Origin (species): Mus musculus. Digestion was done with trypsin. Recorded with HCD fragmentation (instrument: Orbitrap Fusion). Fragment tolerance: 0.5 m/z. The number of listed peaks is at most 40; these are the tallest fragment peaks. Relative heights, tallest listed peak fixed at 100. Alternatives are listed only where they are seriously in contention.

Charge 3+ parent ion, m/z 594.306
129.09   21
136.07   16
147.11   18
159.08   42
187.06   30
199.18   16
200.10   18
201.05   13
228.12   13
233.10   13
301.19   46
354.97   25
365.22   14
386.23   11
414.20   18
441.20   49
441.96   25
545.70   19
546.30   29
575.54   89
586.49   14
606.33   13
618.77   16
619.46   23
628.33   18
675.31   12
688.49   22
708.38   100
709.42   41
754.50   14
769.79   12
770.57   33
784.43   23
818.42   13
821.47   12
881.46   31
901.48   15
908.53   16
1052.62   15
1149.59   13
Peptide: DANIMSPGSSLPSLHVR
Confidence: 0.99
PTMs: none
Elemental formula: C75H125N23O25S
Calculated monoisotopic mass: 1779.8938 Da
Bond coverage: 10 of 16
Source protein: Adenomatous polyposis coli protein (Apc, Q61315)
Protein positions: 737-753
Taxon: Mus musculus
Precursor neutral mass: 1779.896 Da
Ion assignments:
129.09   21 [unassigned]
136.07   16 [unassigned]
147.11   18 [unassigned]
159.08   42 [a2]
187.06   30 [b2]
199.18   16 [unassigned]
200.10   18 [unassigned]
201.05   13 [unassigned]
228.12   13 [unassigned]
233.10   13 [unassigned]
301.19   46 [b3]
354.97   25 [y6++]
365.22   14 [b7++]
386.23   11 [a4]
414.20   18 [b4]
441.20   49 [unassigned]
441.96   25 [unassigned]
545.70   19 [unassigned]
546.30   29 [unassigned]
575.54   89 [y11++]
586.49   14 [unassigned]
606.33   13 [unassigned]
618.77   16 [y12++]
619.46   23 [unassigned]
628.33   18 [unassigned]
675.31   12 [y13-H2O++]
688.49   22 [unassigned]
708.38   100 [y6]
709.42   41 [y6 13C]
754.50   14 [b15++]
769.79   12 [unassigned]
770.57   33 [unassigned]
784.43   23 [unassigned]
818.42   13 [unassigned]
821.47   12 [y7]
881.46   31 [unassigned]
901.48   15 [unassigned]
908.53   16 [y8]
1052.62   15 [y10]
1149.59   13 [y11]